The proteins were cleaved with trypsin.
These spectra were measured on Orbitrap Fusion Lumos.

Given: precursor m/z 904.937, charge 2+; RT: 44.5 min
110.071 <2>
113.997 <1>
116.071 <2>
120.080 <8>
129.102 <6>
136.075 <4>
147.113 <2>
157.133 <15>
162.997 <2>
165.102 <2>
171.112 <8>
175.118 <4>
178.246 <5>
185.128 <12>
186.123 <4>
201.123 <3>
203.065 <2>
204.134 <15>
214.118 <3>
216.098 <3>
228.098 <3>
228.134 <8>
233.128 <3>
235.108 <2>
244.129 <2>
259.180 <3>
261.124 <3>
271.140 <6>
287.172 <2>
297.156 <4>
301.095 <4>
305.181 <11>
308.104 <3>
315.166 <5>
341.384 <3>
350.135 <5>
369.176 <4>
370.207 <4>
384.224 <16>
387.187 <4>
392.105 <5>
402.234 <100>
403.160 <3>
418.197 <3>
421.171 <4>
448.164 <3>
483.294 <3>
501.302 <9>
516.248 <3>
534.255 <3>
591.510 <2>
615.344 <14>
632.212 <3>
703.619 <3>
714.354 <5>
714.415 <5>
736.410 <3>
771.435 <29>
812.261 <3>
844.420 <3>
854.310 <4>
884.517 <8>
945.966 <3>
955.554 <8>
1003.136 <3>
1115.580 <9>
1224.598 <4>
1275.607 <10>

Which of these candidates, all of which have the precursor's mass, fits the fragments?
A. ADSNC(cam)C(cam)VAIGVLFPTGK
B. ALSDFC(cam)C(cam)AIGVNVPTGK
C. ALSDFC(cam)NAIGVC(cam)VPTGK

B

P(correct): 0.99
Interpreted peaks: imm. F at 120.080, y_1-H2O at 129.102, y_1 at 147.113, a_2 at 157.133, internal IG at 171.112, b_2 at 185.128, y_2-H2O at 186.123, internal LS at 201.123, internal SD at 203.065, y_2 at 204.134, internal VN at 214.118, internal GVN at 271.140, y_3-H2O at 287.172, y_3 at 305.181, internal FC(cam) at 308.104, internal SDF at 350.135, b_4-H2O at 369.176, internal GVNV at 370.207, y_4-H2O at 384.224, b_4 at 387.187, internal C(cam)C(cam)A at 392.105, y_4 at 402.234, y_5-H2O at 483.294, y_5 at 501.302, b_5-H2O at 516.248, b_5 at 534.255, y_6 at 615.344, y_7 at 714.415, y_8 at 771.435, b_7 at 854.310, y_9 at 884.517, y_10 at 955.554, y_11 at 1115.580, y_12 at 1275.607